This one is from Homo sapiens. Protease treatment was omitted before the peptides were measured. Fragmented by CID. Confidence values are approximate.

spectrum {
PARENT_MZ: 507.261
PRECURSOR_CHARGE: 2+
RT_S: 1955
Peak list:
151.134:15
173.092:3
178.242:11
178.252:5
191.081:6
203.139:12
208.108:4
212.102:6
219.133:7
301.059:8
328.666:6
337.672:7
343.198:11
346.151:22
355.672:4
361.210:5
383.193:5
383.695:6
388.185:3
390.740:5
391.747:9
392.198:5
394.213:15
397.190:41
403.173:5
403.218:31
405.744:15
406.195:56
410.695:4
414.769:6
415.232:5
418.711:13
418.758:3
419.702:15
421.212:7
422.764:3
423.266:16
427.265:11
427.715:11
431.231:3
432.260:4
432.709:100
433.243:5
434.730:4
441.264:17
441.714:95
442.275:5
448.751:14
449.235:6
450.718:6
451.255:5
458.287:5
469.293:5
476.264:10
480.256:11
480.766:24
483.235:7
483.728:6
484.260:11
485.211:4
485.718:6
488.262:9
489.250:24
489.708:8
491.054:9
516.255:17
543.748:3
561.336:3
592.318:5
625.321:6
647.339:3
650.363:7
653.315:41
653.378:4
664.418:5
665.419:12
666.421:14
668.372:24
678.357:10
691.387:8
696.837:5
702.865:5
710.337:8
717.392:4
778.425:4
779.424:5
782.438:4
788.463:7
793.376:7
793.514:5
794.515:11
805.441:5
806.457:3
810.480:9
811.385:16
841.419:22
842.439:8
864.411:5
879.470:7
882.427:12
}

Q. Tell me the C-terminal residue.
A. L/I = leucine or isoleucine.

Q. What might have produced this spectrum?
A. (-17.03)-QPHGIHGTAL [confident, 99%]

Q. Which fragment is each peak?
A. y2 at 203.14; y4 at 361.21; y7 at 668.37; y8²⁺ at 403.22; b3 at 346.15; b4 at 403.17; b5 at 516.26; b6 at 653.32; b7 at 710.34; b7²⁺ at 355.67; b8 at 811.39; b8²⁺ at 406.20; b9 at 882.43; b9²⁺ at 441.71; y4-H2O at 343.20; y5-H2O at 480.26; y7-H2O at 650.36; y8-H2O²⁺ at 394.21; b2-H2O at 191.08; b8-H2O at 793.38; b8-H2O²⁺ at 397.19; b9-H2O at 864.41; b9-H2O²⁺ at 432.71; a5 at 488.26; a6 at 625.32; int(TA) at 173.09

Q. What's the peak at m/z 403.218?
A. mz=403.218; ion=y8²⁺; description=the last 8 residues (HGIHGTAL), charge 2+